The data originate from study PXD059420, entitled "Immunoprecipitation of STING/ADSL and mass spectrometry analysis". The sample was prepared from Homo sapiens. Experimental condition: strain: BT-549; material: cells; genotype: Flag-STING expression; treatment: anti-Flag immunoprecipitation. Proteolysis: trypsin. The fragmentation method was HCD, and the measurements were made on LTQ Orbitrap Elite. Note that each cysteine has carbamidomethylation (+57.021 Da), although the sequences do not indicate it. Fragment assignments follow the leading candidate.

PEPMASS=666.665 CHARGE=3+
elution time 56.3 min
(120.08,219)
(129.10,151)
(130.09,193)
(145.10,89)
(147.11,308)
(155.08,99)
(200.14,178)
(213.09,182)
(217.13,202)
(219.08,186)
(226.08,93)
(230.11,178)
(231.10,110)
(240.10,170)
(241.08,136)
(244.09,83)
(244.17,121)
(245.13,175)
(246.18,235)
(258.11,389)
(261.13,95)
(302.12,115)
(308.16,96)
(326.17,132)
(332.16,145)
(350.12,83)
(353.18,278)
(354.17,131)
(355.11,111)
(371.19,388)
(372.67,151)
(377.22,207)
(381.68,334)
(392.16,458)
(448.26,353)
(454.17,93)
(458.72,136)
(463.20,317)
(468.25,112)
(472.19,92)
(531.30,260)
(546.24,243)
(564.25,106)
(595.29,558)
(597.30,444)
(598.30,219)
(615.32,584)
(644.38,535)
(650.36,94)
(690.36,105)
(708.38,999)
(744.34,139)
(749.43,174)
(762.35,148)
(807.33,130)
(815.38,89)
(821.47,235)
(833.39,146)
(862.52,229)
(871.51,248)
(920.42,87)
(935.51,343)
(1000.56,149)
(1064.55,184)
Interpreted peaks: 147.11 y1 +K, 246.18 y2 +V, 377.22 y3 +M, 448.26 y4 +A, 595.29 y5 +M[Oxidation], 708.38 y6 +I, 821.47 y7 +I, 935.51 y8 +N, 1064.55 y9 +E, 258.11 b2 +QE, 371.19 b3 +L, 468.25 b4 +P, 615.32 b5 +F, 762.35 b6 +M[Oxidation], 833.39 b7 +A, 129.10 y1-H2O, 130.09 y1-NH3, 531.30 y5-CH4SO, 644.38 y6-CH4SO, 871.51 y8-CH4SO, 1000.56 y9-CH4SO, 240.10 b2-H2O, 241.08 b2-NH3, 353.18 b3-H2O, 354.17 b3-NH3, 597.30 b5-H2O, 744.34 b6-H2O, 815.38 b7-H2O, 230.11 a2, 217.13 int(PF-CO), 219.08 int(M[Oxidation]A), 226.08 int(EN-H2O), 244.09 int(EN), 245.13 int(PF), 261.13 int(IM[Oxidation]), 332.16 int(IM[Oxidation]A), 350.12 int(M[Oxidation]AM), 392.16 int(PFM[Oxidation]), 463.20 int(PFM[Oxidation]A), 564.25 int(PFM[Oxidation]AT), 120.08 Imm-F
Suggested sequence: QELPFM[Oxidation]ATENIIM[Oxidation]AMVK
ID confidence: high, 99%
Modifications: oxidation on M6 and oxidation on M13
Elemental formula: C87H144N20O27S3
Explained intensity: 76%
Bonds covered: 15 of 16
Taxon: Homo sapiens
Measured neutral mass: 1996.973 Da
Residues the ladder does not order: Q1-E2